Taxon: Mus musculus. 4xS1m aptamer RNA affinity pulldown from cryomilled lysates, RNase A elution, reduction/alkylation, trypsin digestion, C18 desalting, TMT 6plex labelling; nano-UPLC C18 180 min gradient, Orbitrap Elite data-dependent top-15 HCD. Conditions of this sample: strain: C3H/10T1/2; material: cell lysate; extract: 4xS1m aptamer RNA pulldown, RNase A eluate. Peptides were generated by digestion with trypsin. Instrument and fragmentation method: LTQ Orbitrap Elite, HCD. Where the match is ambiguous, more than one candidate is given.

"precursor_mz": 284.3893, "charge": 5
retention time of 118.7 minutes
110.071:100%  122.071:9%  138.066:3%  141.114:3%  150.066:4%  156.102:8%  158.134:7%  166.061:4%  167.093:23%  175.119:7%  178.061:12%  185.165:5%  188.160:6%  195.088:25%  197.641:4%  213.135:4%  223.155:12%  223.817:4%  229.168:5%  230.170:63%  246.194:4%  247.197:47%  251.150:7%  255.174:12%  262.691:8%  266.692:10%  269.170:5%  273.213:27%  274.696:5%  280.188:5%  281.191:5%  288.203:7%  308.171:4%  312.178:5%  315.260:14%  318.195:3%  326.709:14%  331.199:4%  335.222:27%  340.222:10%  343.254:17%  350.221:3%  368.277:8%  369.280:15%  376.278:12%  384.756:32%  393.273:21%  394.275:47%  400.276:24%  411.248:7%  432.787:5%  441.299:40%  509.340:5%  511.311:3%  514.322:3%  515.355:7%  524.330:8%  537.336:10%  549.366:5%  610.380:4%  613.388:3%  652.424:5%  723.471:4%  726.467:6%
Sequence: [+229.1629]-LGHLVHRK[+229.1629]
Confidence: 0.99
Calculated monoisotopic mass: 1416.9083 Da | Mass error: +1.3 ppm | Bond coverage: 7 of 7 | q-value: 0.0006 | Source protein: Large ribosomal subunit protein eL8 (Rpl7a, P12970) | Precursor neutral mass: 1416.910 Da | Order not fixed by the main ion series: none
Explained peaks:
110.071:100% [imm. H]  122.071:9% [?]  138.066:3% [?]  141.114:3% [?]  150.066:4% [?]  156.102:8% [?]  158.134:7% [?]  166.061:4% [?]  167.093:23% [int GH-CO]  175.119:7% [?]  178.061:12% [?]  185.165:5% [?]  188.160:6% [?]  195.088:25% [int GH]  197.641:4% [?]  213.135:4% [?]  223.155:12% [int HL-CO]  223.817:4% [y3^3]  229.168:5% [?]  230.170:63% [whole tag]  246.194:4% [?]  247.197:47% [?]  251.150:7% [int HL]  255.174:12% [?]  262.691:8% [?]  266.692:10% [y2^2]  269.170:5% [b3^2]  273.213:27% [?]  274.696:5% [?]  280.188:5% [?]  281.191:5% [?]  288.203:7% [?]  308.171:4% [int GHL]  312.178:5% [?]  315.260:14% [a1]  318.195:3% [?]  326.709:14% [y3-NH3^2]  331.199:4% [?]  335.222:27% [y3^2]  340.222:10% [y6^3]  343.254:17% [b1]  350.221:3% [int HLV]  368.277:8% [?]  369.280:15% [?]  376.278:12% [y1]  384.756:32% [y4^2]  393.273:21% [?]  394.275:47% [?]  400.276:24% [b2]  411.248:7% [?]  432.787:5% [y5-NH3^2]  441.299:40% [y5^2]  509.340:5% [a3]  511.311:3% [?]  514.322:3% [?]  515.355:7% [y2-NH3]  524.330:8% [?]  537.336:10% [b3]  549.366:5% [?]  610.380:4% [?]  613.388:3% [?]  652.424:5% [?]  723.471:4% [?]  726.467:6% [?]